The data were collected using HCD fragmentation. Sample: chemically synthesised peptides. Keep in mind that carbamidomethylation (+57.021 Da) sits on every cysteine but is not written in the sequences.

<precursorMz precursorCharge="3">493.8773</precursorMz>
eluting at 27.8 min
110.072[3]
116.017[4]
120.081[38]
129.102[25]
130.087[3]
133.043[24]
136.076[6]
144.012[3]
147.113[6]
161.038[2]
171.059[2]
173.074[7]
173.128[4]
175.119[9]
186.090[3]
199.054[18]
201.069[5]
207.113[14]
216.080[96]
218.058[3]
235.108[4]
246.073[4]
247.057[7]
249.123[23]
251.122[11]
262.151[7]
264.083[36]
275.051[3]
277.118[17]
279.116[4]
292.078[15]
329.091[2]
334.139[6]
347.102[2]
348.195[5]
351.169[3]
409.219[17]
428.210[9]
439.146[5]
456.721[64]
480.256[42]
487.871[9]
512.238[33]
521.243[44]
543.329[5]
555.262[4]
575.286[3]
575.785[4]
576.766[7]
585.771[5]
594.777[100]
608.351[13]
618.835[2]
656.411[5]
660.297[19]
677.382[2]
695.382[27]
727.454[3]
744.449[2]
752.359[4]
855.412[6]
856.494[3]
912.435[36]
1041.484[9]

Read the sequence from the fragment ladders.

The neutral mass of the precursor (m/z 493.8773, 3+) is 1478.610 Da.

We read the y series from the C-terminus, starting from water plus a proton (19.018):
y1 175.119: +156.101 = R
y2 262.151: +87.032 = S
y3 409.219: +147.068 = F
y4 480.256: +71.037 = A
y5 608.351: +128.095 = K
y6 695.382: +87.031 = S
y7 855.412: +160.030 = C(+57.02)
y8 912.435: +57.023 = G
y9 1041.484: +129.049 = E
The whole peptide (MH+) lies 438.13 above the last y ion, matching a stretch that the mass alone does not identify

Reading the b ions from the N-terminus, with a proton (1.007) as the start:
b2 292.078: +291.071 = a gap consistent with C(+57.02) + M
b3 439.146: +147.068 = F

The steps fix {291.071}FEGCSKAFSR, where a mass stands for residues that they leave open.

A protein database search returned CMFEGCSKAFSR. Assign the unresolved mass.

- C(+57.02)M: calculated 291.071, observed 291.071
The peptide's calculated mass is 1478.610 Da.

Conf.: 99%
Ions assigned:
120.081: F immonium
133.043: a_1
175.119: y_1
207.113: int FS-CO
218.058: int GC
235.108: int FS
249.123: int FE-CO
251.122: int MF-CO
262.151: y_2
264.083: a_2
277.118: int FE
279.116: int MF
292.078: b_2
329.091: int EGC-H2O
334.139: int FEG
347.102: int EGC
348.195: y_6²⁺
409.219: y_3
428.210: y_7²⁺
439.146: b_3
456.721: y_8²⁺
480.256: y_4
487.871: p-H2O³⁺
512.238: y_9-H2O²⁺
521.243: y_9²⁺
585.771: y_10-H2O²⁺
594.777: y_10²⁺
608.351: y_5
660.297: y_11²⁺
695.382: y_6
855.412: y_7
912.435: y_8
1041.484: y_9